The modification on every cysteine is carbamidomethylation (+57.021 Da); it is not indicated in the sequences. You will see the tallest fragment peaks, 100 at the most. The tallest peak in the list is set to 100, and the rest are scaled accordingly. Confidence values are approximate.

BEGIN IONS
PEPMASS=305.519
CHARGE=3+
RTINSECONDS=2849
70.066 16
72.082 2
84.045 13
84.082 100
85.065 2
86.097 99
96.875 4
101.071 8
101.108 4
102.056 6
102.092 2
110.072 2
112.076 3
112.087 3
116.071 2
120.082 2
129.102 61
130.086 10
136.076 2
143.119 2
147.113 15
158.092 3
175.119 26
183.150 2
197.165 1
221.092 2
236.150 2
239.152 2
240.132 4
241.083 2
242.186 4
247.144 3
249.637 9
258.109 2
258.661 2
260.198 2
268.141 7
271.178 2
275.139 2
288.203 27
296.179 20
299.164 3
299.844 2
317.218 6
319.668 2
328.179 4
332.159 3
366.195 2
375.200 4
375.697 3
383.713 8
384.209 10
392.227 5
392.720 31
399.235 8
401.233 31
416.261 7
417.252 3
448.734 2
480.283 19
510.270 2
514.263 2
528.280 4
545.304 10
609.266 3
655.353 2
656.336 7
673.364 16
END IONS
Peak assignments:
175.12 y1
288.20 y2
416.26 y3
545.30 y4
673.36 y5
401.23 y6++
242.19 b2
158.09 y1-NH3
271.18 y2-NH3
399.24 y3-NH3
528.28 y4-NH3
655.35 y5-H2O
656.34 y5-NH3
328.18 y5-H2O++
392.23 y6-H2O++
392.72 y6-NH3++
299.84 p-NH3+++
258.11 internal QE
514.26 internal KQEQ
84.05 immonium E-H2O
84.08 immonium K-NH3
86.10 immonium L/I
101.07 immonium Q
101.11 immonium K
102.06 immonium E
112.09 immonium R-NH3
Matches:
1) LKQEQLR - 99%
Formula: C39H71N13O12 | Monoisotopic mass: 913.5345 Da | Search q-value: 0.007

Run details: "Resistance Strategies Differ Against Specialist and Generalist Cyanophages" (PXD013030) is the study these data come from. Sample conditions: organism: Synechococcus; treatment: cyanophage infection. Digestion enzyme: trypsin. Instrument: Q Exactive (fragmentation by HCD).